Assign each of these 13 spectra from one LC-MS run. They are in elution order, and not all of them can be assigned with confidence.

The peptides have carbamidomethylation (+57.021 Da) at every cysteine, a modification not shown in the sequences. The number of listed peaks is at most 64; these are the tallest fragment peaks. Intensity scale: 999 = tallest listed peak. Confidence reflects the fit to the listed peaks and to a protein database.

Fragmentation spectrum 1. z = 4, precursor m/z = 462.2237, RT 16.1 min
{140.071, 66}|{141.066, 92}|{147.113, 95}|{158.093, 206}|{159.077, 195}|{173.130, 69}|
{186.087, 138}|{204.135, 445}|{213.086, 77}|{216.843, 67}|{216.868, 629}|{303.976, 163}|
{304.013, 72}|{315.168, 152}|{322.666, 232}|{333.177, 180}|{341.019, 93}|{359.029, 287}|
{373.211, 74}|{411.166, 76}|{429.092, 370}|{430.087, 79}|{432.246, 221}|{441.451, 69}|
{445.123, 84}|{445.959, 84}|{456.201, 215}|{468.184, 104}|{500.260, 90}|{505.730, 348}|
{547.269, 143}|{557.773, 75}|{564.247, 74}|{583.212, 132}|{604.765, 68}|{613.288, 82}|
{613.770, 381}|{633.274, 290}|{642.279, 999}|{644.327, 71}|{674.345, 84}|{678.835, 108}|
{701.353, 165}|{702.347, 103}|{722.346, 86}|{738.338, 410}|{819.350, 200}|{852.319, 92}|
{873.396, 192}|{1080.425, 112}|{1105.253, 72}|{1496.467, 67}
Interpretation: ETATSIEDHSHHKPEK (prob. 0.90)
Modified residues: none; Mass error: +0.2 ppm; Cleavages seen: 7 of 15
Explained peaks:
147.113  y(1)
213.086  b(2)-H2O
373.211  y(3)
500.260  y(8)++
557.773  y(9)++
604.765  b(11)++
613.288  y(10)-H2O++
613.770  y(10)-NH3++
678.835  y(11)++
722.346  y(12)++
Probably mixed in: TGSEHGDGPDVEGK (3+), giving b(2) 159.077, y(2) 204.135, y(3) 333.177, y(4) 432.246, y(5) 547.269, y(6) 644.327, y(9) 873.396

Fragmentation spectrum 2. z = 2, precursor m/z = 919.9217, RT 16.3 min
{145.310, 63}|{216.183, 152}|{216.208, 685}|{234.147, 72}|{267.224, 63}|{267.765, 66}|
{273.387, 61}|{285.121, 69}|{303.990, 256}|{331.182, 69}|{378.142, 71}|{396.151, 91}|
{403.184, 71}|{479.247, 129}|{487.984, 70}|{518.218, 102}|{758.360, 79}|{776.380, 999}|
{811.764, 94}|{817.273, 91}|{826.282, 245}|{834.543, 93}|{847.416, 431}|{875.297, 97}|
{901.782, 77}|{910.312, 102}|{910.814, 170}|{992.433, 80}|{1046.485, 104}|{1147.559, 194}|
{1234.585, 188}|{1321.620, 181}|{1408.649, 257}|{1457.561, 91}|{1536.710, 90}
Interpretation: SSQGASSSTQAAPAESSASK (prob. 0.90)
Modified residues: none; Mass error: -0.1 ppm; Cleavages seen: 9 of 19
Explained peaks:
234.147  y(2)
285.121  b(3)-H2O
479.247  y(5)
518.218  b(6)
758.360  y(8)-H2O
776.380  y(8)
847.416  y(9)
992.433  b(11)
1147.559  y(12)
1234.585  y(13)
1321.620  y(14)
1408.649  y(15)
1536.710  y(17)

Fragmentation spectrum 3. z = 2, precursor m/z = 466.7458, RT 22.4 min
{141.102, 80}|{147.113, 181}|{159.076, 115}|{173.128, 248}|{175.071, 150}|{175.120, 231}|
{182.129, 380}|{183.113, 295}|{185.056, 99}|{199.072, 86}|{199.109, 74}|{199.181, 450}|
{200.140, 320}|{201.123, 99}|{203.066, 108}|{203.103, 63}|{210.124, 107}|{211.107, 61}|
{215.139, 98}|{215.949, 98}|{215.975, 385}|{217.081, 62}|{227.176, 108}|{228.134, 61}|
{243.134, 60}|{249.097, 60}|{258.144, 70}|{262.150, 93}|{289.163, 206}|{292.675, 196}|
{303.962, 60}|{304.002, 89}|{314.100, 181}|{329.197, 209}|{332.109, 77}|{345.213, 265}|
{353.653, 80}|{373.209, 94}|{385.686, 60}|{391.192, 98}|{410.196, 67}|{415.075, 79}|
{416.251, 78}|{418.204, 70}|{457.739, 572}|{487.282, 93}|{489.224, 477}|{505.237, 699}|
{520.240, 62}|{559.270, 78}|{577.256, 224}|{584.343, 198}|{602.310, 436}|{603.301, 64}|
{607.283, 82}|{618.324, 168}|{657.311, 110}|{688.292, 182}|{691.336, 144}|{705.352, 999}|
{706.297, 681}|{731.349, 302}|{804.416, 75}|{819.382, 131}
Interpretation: QVSLSENR (prob. 0.99)
Modified residues: none; Mass error: +5.1 ppm; Cleavages seen: 7 of 7
Explained peaks:
175.120  y(1)
200.140  a(2)
210.124  b(2)-H2O
211.107  b(2)-NH3
228.134  b(2)
289.163  y(2)
418.204  y(3)
457.739  parent-H2O++
505.237  y(4)
618.324  y(5)
705.352  y(6)
804.416  y(7)
Probably mixed in: LLEGEESR (2+), giving b(2) 227.176, y(2) 262.150, y(3) 391.192, y(4) 520.240, y(5) 577.256, y(6) 706.297, y(7) 819.382

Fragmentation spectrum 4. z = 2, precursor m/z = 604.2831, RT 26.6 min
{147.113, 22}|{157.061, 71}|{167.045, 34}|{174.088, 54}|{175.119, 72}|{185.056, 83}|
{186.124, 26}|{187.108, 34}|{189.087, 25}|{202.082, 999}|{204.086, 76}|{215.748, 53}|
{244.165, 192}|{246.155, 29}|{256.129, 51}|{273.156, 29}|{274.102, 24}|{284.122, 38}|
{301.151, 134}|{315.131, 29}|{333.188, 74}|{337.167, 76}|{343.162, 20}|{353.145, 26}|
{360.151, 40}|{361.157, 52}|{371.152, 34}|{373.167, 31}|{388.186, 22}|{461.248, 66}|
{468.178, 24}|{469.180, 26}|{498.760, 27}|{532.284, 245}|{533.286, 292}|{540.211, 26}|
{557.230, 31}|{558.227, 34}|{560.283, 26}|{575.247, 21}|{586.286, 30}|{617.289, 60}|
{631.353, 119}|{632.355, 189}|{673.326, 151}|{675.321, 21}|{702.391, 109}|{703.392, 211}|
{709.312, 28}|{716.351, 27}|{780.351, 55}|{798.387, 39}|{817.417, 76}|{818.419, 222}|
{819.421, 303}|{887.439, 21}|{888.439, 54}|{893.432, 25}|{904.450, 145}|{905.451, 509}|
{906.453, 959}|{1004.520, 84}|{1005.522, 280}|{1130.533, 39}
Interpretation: DAQIAM[Oxidation]MQQR (prob. 0.50); DAQIAMM[Oxidation]QQR (prob. 0.40)
These differ only in where the modification sits.
Explained peaks, assuming the first:
175.119  y(1)
315.131  b(3)
709.312  y(5)
716.351  y(6)-CH4SO
780.351  y(6)
893.432  y(7)

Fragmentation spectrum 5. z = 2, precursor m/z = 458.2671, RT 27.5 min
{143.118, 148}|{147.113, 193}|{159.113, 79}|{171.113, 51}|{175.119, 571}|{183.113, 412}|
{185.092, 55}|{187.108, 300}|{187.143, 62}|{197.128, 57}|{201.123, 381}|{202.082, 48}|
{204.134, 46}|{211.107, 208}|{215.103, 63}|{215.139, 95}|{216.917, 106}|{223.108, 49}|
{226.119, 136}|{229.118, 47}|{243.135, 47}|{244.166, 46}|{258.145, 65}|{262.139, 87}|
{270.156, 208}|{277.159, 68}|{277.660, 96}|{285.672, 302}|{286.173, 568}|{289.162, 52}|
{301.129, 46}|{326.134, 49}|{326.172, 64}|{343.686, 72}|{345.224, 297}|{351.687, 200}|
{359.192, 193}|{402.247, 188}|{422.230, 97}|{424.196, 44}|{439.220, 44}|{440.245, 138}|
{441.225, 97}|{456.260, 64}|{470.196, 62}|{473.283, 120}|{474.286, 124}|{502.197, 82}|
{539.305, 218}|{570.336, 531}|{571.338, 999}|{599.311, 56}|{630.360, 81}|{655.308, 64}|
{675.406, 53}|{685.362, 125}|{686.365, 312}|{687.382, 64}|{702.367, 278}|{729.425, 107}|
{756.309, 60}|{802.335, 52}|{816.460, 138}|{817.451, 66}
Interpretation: VSVNQLQK (prob. 0.95)
Modified residues: none; Mass error: +1.2 ppm; Cleavages seen: 4 of 7
Explained peaks:
147.113  y(1)
159.113  a(2)
187.108  b(2)
258.145  y(2)-NH3
286.173  b(3)
630.360  y(5)
729.425  y(6)
816.460  y(7)

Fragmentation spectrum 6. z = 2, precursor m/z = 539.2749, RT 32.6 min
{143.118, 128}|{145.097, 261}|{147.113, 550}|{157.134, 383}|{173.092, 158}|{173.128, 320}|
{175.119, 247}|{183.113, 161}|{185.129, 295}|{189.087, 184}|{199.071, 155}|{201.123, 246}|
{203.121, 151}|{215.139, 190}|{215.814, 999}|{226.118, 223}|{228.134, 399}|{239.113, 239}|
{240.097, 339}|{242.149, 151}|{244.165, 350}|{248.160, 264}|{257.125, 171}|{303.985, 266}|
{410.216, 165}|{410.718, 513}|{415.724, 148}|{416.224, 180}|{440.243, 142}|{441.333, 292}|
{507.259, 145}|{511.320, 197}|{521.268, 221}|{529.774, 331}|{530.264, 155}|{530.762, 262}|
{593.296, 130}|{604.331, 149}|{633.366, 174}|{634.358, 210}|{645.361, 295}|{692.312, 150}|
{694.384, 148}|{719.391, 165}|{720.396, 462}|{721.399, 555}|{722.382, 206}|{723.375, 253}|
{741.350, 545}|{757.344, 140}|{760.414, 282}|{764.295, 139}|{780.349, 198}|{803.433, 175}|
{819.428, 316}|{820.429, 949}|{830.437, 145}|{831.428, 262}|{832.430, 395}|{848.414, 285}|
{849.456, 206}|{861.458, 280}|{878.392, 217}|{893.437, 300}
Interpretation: DTTGVENLTK (prob. 0.90)
Modified residues: none; Mass error: +0.3 ppm; Cleavages seen: 5 of 9
Explained peaks:
147.113  y(1)
189.087  a(2)
199.071  b(2)-H2O
248.160  y(2)
530.264  parent-H2O++
530.762  parent-NH3++
604.331  y(5)
760.414  y(7)
861.458  y(8)

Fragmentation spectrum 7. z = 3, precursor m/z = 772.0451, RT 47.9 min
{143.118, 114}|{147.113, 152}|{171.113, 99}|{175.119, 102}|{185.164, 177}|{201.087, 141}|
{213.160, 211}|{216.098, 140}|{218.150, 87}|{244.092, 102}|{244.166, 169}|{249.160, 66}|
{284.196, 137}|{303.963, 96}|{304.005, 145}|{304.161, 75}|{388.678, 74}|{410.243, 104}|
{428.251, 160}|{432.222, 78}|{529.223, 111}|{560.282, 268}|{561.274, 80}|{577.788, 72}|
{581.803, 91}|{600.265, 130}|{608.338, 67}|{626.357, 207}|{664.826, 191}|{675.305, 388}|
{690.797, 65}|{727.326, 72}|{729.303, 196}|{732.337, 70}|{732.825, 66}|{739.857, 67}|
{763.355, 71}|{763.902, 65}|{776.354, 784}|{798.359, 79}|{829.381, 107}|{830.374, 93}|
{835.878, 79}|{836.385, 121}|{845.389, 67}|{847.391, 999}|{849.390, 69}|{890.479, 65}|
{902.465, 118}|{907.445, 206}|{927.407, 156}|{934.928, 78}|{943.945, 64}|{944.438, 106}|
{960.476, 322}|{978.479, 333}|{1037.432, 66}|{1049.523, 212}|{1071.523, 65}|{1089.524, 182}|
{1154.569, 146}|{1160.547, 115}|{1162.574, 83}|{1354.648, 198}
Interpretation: VLSQPTPSSAGEAELATDQQER (prob. 0.99)
Modified residues: none; Mass error: +2.2 ppm; Cleavages seen: 13 of 21
Explained peaks:
175.119  y(1)
185.164  a(2)
201.087  internal EA
213.160  b(2)
216.098  internal SQ
244.092  internal DQ
304.161  y(2)
388.678  y(6)++
410.243  b(4)-H2O
428.251  b(4)
432.222  y(3)
529.223  internal PSSAGE
560.282  y(4)
608.338  b(6)-H2O
626.357  b(6)
675.305  y(5)
776.354  y(6)
829.381  y(7)-H2O
830.374  y(7)-NH3
835.878  y(16)-H2O++
836.385  y(16)-NH3++
847.391  y(7)
934.928  y(18)-H2O++
943.945  y(18)++
960.476  y(8)
1071.523  y(9)-H2O
1089.524  y(9)
1154.569  b(12)
1160.547  y(10)
1354.648  b(14)

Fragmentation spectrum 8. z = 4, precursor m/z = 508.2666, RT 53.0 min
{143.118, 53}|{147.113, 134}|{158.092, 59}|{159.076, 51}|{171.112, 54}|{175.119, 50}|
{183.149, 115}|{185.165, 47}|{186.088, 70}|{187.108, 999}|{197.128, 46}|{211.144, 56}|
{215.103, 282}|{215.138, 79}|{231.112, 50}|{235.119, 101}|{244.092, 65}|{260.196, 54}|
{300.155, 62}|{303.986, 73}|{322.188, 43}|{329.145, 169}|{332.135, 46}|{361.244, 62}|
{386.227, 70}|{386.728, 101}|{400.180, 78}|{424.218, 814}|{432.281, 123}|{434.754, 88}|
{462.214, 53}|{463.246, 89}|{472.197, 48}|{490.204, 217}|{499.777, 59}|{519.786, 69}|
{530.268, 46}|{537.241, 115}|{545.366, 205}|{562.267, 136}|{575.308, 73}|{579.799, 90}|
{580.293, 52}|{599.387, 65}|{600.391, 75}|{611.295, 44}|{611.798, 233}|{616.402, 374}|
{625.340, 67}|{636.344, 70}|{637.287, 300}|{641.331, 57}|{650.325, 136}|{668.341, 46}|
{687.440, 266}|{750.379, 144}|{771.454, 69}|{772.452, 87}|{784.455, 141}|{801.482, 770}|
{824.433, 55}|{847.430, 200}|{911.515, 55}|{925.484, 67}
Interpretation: AEHAQIVDQLTAQHEALR (prob. 0.90)
Modified residues: none; Mass error: +1.6 ppm; Cleavages seen: 8 of 17
Explained peaks:
158.092  y(1)-NH3
175.119  y(1)
463.246  y(8)++
519.786  y(9)++
537.241  b(5)
575.308  y(10)-NH3++
625.340  y(5)
641.331  y(11)++
650.325  b(6)
824.433  y(7)
925.484  y(8)

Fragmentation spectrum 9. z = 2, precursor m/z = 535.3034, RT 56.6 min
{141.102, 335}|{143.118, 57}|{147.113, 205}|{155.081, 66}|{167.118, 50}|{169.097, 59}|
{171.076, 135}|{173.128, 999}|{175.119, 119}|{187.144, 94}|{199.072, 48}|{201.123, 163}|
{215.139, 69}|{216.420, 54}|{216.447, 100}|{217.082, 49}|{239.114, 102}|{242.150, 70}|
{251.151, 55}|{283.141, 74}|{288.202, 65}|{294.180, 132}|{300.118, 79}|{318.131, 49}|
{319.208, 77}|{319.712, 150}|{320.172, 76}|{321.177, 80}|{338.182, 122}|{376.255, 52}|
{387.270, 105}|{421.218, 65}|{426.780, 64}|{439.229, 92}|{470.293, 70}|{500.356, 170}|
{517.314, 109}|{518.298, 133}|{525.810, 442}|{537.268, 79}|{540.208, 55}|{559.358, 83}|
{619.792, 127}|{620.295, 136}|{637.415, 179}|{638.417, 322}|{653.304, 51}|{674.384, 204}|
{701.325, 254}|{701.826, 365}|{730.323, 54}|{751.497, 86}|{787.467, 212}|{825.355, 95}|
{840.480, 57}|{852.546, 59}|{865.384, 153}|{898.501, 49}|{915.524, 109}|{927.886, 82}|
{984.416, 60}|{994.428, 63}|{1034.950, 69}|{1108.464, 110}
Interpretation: GPQLDSALIR (prob. 0.90)
Modified residues: none; Mass error: -0.5 ppm; Cleavages seen: 6 of 9
Explained peaks:
155.081  b(2)
175.119  y(1)
283.141  b(3)
288.202  y(2)
559.358  y(5)
674.384  y(6)
787.467  y(7)
898.501  y(8)-NH3
915.524  y(8)

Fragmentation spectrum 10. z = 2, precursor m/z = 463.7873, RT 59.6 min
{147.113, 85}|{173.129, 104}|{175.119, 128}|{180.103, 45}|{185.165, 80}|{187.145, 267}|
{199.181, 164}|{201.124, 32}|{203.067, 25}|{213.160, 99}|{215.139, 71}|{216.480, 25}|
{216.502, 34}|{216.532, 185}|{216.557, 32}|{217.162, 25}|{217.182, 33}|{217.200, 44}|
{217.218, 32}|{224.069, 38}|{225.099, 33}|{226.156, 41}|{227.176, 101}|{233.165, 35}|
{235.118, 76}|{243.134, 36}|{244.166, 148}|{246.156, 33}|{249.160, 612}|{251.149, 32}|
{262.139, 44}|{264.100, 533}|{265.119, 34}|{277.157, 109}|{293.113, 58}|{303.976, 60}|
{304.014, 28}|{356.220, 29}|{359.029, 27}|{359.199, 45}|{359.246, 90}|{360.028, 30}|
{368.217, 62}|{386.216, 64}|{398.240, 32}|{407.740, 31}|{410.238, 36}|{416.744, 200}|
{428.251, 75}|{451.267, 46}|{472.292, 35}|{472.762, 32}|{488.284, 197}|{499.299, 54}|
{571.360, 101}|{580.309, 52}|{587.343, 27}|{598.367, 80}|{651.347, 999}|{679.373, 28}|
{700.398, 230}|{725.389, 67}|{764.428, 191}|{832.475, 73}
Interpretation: LLEVIPSR (prob. 0.90)
Modified residues: none; Mass error: +0.4 ppm; Cleavages seen: 5 of 7
Explained peaks:
175.119  y(1)
199.181  a(2)
227.176  b(2)
356.220  b(3)
359.199  y(3)
398.240  y(7)-H2O++
472.292  y(4)
571.360  y(5)
700.398  y(6)

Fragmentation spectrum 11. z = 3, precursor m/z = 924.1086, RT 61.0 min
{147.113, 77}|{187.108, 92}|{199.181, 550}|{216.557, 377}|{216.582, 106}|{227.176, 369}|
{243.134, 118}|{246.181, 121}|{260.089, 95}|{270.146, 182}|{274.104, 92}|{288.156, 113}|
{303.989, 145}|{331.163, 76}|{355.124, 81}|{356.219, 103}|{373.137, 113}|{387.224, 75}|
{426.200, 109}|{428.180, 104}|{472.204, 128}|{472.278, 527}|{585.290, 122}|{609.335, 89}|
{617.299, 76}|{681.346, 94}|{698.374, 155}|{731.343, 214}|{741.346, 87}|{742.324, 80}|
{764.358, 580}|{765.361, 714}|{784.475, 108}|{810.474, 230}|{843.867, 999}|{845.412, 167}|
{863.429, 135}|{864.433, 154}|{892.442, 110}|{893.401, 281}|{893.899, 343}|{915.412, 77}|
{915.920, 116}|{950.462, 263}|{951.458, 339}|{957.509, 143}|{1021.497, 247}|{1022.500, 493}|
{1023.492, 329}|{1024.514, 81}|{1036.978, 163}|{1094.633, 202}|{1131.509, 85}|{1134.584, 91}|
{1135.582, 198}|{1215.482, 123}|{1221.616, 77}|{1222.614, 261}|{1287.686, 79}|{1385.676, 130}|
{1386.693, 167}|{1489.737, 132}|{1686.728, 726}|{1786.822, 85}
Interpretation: IIEENVTSVVPSNEQDDEYHPEVK (prob. 0.90)
Modified residues: none; Mass error: +2.1 ppm; Cleavages seen: 10 of 23
Explained peaks:
147.113  y(1)
199.181  a(2)
227.176  b(2)
246.181  y(2)
270.146  internal VTS-H2O
288.156  internal VTS
355.124  internal EEN-H2O
356.219  b(3)
373.137  internal EEN
387.224  internal VTSV
428.180  internal PSNE
472.204  internal EENV
472.278  y(4)
609.335  y(5)
681.346  b(6)-NH3
698.374  b(6)
843.867  y(14)++
893.401  y(15)++
893.899  y(15)++ 13C
1036.978  y(18)++
1131.509  y(9)
1686.728  y(14)
Probably mixed in: STSGEYSLASVPEYEAR (2+), giving y(6) 764.358, y(7) 863.429, y(8) 950.462, y(9) 1021.497, y(10) 1134.584, y(11) 1221.616

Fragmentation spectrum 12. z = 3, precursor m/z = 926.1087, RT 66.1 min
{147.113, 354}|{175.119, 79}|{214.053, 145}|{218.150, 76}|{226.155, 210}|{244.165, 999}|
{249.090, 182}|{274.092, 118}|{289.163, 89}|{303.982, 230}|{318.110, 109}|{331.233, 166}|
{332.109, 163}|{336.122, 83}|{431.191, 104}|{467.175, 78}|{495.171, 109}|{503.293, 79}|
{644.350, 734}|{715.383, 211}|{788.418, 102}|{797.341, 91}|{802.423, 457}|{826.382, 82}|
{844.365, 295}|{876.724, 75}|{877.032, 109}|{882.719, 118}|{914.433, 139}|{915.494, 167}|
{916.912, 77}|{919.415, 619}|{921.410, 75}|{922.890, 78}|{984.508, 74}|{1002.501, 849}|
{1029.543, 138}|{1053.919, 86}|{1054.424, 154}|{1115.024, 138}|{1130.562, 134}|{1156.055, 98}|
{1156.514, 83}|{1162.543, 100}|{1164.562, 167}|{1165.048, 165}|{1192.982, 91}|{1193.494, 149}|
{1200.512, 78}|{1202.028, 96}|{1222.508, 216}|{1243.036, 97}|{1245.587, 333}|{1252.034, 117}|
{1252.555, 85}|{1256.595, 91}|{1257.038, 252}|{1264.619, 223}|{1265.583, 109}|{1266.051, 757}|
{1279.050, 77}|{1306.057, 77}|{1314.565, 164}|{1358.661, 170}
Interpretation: TM[Oxidation]SIVSYNHLGNNDGQNLSAPPQFR (prob. 0.90)
Modified residues: oxidation on M2; Mass error: +0.3 ppm; Cleavages seen: 11 of 24
Explained peaks:
175.119  y(1)
249.090  b(2)
318.110  b(3)-H2O
336.122  b(3)
431.191  b(4)-H2O
644.350  y(5)
715.383  y(6)
802.423  y(7)
915.494  y(8)
922.890  b(17)-NH3++
1029.543  y(9)
1115.024  y(20)++
1156.055  y(21)-NH3++
1162.543  b(10)
1164.562  y(21)++
1264.619  y(23)++

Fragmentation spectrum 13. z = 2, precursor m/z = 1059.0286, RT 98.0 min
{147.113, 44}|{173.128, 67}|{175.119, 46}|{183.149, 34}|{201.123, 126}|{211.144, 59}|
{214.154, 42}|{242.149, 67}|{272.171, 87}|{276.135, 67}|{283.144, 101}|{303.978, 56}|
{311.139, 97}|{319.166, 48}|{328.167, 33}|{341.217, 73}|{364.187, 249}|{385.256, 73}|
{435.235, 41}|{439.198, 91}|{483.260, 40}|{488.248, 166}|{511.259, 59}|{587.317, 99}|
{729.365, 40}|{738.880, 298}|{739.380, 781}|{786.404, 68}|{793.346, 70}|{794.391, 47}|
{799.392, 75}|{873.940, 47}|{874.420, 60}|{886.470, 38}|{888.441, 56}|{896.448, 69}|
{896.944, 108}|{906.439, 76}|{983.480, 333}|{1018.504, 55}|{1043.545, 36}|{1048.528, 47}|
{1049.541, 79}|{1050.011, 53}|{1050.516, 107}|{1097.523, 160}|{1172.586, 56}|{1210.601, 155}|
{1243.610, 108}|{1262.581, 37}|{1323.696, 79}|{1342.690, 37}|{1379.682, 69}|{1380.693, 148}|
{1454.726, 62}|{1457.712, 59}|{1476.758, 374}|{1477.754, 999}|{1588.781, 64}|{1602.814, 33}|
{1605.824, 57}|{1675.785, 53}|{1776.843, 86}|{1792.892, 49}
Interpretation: QLVTSMDVAETNVFFYPR (prob. 0.90)
Modified residues: none; Mass error: +6.0 ppm; Cleavages seen: 12 of 17
Explained peaks:
175.119  y(1)
214.154  a(2)
242.149  b(2)
272.171  y(2)
341.217  b(3)
435.235  y(3)
729.365  y(5)
874.420  b(8)
1043.545  y(8)
1050.011  parent-H2O++
1050.516  parent-NH3++
1172.586  y(9)
1243.610  y(10)
1342.690  y(11)
1457.712  y(12)
1675.785  y(14)
1776.843  y(15)
Probably mixed in: AGLSDAFMILNPSPDVPESR (2+), giving y(4) 488.248, y(5) 587.317, y(7) 799.392, b(9) 906.439, y(9) 983.480, y(10) 1097.523, y(11) 1210.601, y(12) 1323.696, y(13) 1454.726

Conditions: The analysed material came from Bos taurus. Experimental condition: material: testes parenchyma. Digest: trypsin. Instrument: Q Exactive (fragmentation by HCD).